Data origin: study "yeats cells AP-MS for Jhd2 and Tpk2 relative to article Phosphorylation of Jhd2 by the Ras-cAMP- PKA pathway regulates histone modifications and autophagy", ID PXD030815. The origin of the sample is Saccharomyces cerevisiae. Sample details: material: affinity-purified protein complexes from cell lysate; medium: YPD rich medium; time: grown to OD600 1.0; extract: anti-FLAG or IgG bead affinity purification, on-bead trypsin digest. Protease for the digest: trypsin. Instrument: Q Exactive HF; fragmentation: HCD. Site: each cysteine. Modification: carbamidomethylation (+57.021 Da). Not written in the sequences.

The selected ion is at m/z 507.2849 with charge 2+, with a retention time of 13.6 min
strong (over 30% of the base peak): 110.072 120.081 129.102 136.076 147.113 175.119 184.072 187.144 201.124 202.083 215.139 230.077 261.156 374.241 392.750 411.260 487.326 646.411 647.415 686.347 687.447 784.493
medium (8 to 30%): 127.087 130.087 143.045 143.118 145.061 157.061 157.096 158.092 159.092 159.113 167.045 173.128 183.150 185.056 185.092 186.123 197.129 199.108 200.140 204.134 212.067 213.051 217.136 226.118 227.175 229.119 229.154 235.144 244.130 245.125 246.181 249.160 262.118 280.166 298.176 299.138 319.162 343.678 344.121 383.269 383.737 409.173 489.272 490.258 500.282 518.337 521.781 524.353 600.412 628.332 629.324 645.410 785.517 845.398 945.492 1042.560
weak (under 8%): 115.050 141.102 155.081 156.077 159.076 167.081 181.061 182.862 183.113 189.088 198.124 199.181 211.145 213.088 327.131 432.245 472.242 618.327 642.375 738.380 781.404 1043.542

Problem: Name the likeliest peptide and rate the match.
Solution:
1) NDPSIILNK | confident

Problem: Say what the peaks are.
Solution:
ion	m/z
y7+	784.493
y1-H2O+	129.102
y7++	392.750
a2+	202.083
y6+	687.447
b2+	230.077
y1+	147.113
y2+	261.156
y4+	487.326
y3+	374.241
internal PSII	411.260
internal PSI	298.176
y1-NH3+	130.087
y5+	600.412
y2-NH3+	244.130
internal PSI-H2O	280.166
b2-H2O+	212.067
a3+	299.138
b2-NH3+	213.051
b3+	327.131